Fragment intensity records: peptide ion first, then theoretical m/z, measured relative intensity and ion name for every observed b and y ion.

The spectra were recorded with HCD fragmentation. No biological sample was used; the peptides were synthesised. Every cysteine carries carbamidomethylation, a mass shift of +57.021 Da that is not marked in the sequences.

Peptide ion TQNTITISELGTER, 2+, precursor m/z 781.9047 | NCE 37
1. 175.1190=27 "y1"
2. 230.1135=72 "b2"
3. 304.1616=4 "y2"
4. 344.1565=14 "b3"
5. 405.2092=4 "y3"
6. 445.2041=18 "b4"
7. 462.2307=14 "y4"
8. 558.2882=7 "b5"
9. 575.3148=26 "y5"
10. 704.3574=10 "y6"
11. 791.3893=52 "y7"
12. 904.4734=29 "y8"
13. 988.4946=3 "b9"
14. 1005.5211=100 "y9"
15. 1101.5786=2 "b10"
16. 1118.6052=32 "y10"
17. 1219.6528=18 "y11"
18. 1333.6958=34 "y12"

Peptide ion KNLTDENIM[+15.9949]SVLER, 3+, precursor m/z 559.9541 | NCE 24
1. 175.1190=7 "y1"
2. 243.1452=1 "b2"
3. 258.6606=2 "y4^2+"
4. 302.1767=2 "y5^2+"
5. 304.1616=11 "y2"
6. 351.1768=1 "b6^2+"
7. 356.2292=6 "b3"
8. 375.6944=23 "y6^2+"
9. 408.1983=12 "b7^2+"
10. 417.2456=44 "y3"
11. 432.2364=26 "y7^2+"
12. 457.2769=5 "b4"
13. 464.7404=14 "b8^2+"
14. 489.2579=2 "y8^2+"
15. 516.3140=21 "y4"
16. 538.2581=13 "b9^2+"
17. 572.3038=9 "b5"
18. 581.7740=4 "b10^2+"
19. 603.3461=100 "y5"
20. 631.3083=1 "b11^2+"
21. 661.8165=1 "y11^2+"
22. 701.3464=11 "b6"
23. 750.3815=70 "y6"
24. 752.3716=3 "b13^2+"
25. 815.3893=63 "b7"
26. 863.4655=4 "y7"
27. 928.4734=21 "b8"
28. 1075.5088=2 "b9"

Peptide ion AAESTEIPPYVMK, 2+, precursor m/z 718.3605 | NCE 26
1. 143.0815=12 "b2"
2. 147.1128=2 "y1"
3. 272.1241=9 "b3"
4. 278.1533=4 "y2"
5. 359.1561=4 "b4"
6. 377.2217=3 "y3"
7. 460.2038=3 "b5"
8. 589.2464=11 "b6"
9. 637.3378=4 "y5"
10. 702.3304=7 "b7"
11. 734.3906=100 "y6"
12. 847.4746=22 "y7"
13. 976.5172=15 "y8"
14. 1077.5649=12 "y9"
15. 1164.5969=13 "y10"
16. 1293.6395=2 "y11"

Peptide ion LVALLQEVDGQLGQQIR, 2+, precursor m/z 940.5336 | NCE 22
1. 175.1190=51 "y1"
2. 213.1598=9 "b2"
3. 284.1969=34 "b3"
4. 288.2030=28 "y2"
5. 397.2809=53 "b4"
6. 416.2616=41 "y3"
7. 510.3650=44 "b5"
8. 544.3202=22 "y4"
9. 601.3416=100 "y5"
10. 638.4236=27 "b6"
11. 685.8548=6 "y12^2+"
12. 714.4257=50 "y6"
13. 742.3968=12 "y13^2+"
14. 767.4662=36 "b7"
15. 798.9388=15 "y14^2+"
16. 834.4574=21 "y15^2+"
17. 842.4843=11 "y7"
18. 866.5346=31 "b8"
19. 899.5057=52 "y8"
20. 981.5615=23 "b9"
21. 1014.5327=62 "y9"
22. 1038.5830=6 "b10"
23. 1113.6011=38 "y10"
24. 1166.6416=19 "b11"
25. 1242.6437=34 "y11"
26. 1279.7256=24 "b12"
27. 1336.7471=5 "b13"
28. 1370.7023=40 "y12"
29. 1464.8057=6 "b14"
30. 1483.7864=16 "y13"
31. 1592.8643=5 "b15"
32. 1596.8704=2 "y14"
33. 1667.9075=2 "y15"
34. 1705.9484=9 "b16"

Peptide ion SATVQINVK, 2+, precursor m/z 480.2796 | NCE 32
1. 147.1128=20 "y1"
2. 159.0764=68 "b2"
3. 246.1812=13 "y2"
4. 260.1241=30 "b3"
5. 301.1870=4 "y5^2+"
6. 350.7213=11 "y6^2+"
7. 359.1925=2 "b4"
8. 360.2242=41 "y3"
9. 401.2451=3 "y7^2+"
10. 473.3082=50 "y4"
11. 601.3668=100 "y5"
12. 700.4352=44 "y6"
13. 801.4828=45 "y7"
14. 872.5200=2 "y8"

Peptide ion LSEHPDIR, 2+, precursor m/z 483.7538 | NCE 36
1. 175.1190=11 "y1"
2. 201.1234=3 "b2"
3. 288.2030=100 "y2"
4. 319.1745=12 "y5^2+"
5. 403.2299=3 "y3"
6. 427.2118=4 "y7^2+"
7. 467.2249=4 "b4"
8. 500.2827=40 "y4"
9. 637.3416=13 "y5"
10. 679.3046=4 "b6"
11. 766.3842=5 "y6"
12. 853.4163=8 "y7"

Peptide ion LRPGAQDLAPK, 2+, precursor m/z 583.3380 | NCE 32
1. 147.1128=10 "y1"
2. 244.1656=100 "y2"
3. 270.1924=11 "b2"
4. 315.2027=10 "y3"
5. 369.6983=5 "b7^2+"
6. 426.2403=6 "b8^2+"
7. 428.2867=13 "y4"
8. 448.7455=4 "y9^2+"
9. 461.7589=4 "b9^2+"
10. 623.3624=2 "b6"
11. 738.3893=45 "b7"
12. 851.4734=16 "b8"
13. 896.4836=12 "y9"
14. 922.5105=80 "b9"

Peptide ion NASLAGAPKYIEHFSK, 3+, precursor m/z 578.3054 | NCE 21
1. 186.0873=23 "b2"
2. 273.1194=3 "b3"
3. 386.2034=1 "b4"
4. 457.2405=2 "b5"
5. 574.8086=2 "y9^2+"
6. 610.3271=2 "y10^2+"
7. 638.8379=20 "y11^2+"
8. 674.3564=30 "y12^2+"
9. 730.8984=26 "y13^2+"
10. 774.4145=100 "y14^2+"
11. 793.9017=1 "b15^2+"
12. 809.9330=9 "y15^2+"
13. 810.4468=7 "b9"

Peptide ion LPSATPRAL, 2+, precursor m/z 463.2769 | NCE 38
1. 211.1441=4 "b2"
2. 397.7296=2 "b8^2+"
3. 406.7349=10 "y8^2+"
4. 456.2929=20 "y4"
5. 557.3406=13 "y5"
6. 628.3777=32 "y6"
7. 715.4097=100 "y7"
8. 794.4519=2 "b8"
9. 812.4625=17 "y8"

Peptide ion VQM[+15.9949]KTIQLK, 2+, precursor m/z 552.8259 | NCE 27
1. 147.1128=37 "y1"
2. 228.1343=84 "b2"
3. 260.1969=33 "y2"
4. 375.1697=17 "b3"
5. 388.2554=15 "y3"
6. 423.2311=9 "b7^2+"
7. 439.2624=59 "y7^2+"
8. 479.7731=6 "b8^2+"
9. 501.3395=16 "y4"
10. 503.2917=67 "y8^2+"
11. 602.3872=43 "y5"
12. 604.3123=7 "b5"
13. 717.3964=9 "b6"
14. 730.4822=40 "y6"
15. 845.4550=19 "b7"
16. 877.5176=100 "y7"
17. 958.5390=20 "b8"
18. 1005.5761=3 "y8"

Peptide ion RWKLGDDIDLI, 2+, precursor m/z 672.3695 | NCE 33
1. 132.1019=15 "y1"
2. 245.1860=12 "y2"
3. 343.1877=5 "b2"
4. 378.7112=6 "b6^2+"
5. 436.2247=32 "b7^2+"
6. 471.2827=8 "b3"
7. 492.7667=16 "b8^2+"
8. 550.2802=100 "b9^2+"
9. 606.8222=6 "b10^2+"
10. 756.4152=13 "b6"
11. 871.4421=30 "b7"
12. 984.5261=10 "b8"
13. 1099.5531=54 "b9"
14. 1212.6372=6 "b10"